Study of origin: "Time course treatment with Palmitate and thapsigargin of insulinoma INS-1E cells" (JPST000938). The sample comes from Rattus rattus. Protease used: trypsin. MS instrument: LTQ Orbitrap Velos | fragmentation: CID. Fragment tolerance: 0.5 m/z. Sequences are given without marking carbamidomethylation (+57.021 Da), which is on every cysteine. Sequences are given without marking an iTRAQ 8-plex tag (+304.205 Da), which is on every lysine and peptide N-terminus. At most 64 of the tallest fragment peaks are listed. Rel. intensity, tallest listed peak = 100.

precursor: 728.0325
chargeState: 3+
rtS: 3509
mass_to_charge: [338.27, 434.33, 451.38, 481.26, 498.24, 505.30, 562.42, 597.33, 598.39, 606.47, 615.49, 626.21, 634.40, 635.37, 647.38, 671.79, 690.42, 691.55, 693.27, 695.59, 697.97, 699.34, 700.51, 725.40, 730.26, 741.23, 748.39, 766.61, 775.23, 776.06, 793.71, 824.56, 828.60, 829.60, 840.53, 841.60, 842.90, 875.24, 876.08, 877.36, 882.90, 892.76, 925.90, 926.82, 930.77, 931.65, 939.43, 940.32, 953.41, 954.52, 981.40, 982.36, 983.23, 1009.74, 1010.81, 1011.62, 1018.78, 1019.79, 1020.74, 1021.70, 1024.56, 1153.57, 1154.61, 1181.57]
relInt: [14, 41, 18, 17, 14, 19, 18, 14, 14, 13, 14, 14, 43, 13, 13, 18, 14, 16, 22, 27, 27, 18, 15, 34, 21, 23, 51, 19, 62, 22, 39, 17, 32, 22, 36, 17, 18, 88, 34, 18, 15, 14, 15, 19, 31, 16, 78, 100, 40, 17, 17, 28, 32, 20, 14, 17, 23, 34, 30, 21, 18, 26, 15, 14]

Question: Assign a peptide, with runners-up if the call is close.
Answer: EAENPREVLDQVCYR
Reliability: 99%
Not ruled out: n/a

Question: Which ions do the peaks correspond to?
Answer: y2+ 338.27, b1+ 434.33, y3-NH3+ 481.26, y3+ 498.24, b2+ 505.30, y4+ 597.33, a3+ or b8-H2O++ 606.47, b8++ 615.49, b3+ 634.40, b3+ 13C 635.37, y5+ 725.40, b4+ 748.39, y12++ 775.23, b11++ 793.71, y6+ 840.53, y6+ 13C 841.60, b12++ 842.90, y14++ 875.24, y7+ 953.41, y7+ 13C 954.52, y9+ 1181.57

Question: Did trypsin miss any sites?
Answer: missed=1; after R6.

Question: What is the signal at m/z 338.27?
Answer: The peak at m/z 338.27 belongs to y2+, i.e. the last 2 residues (YR), charge 1+.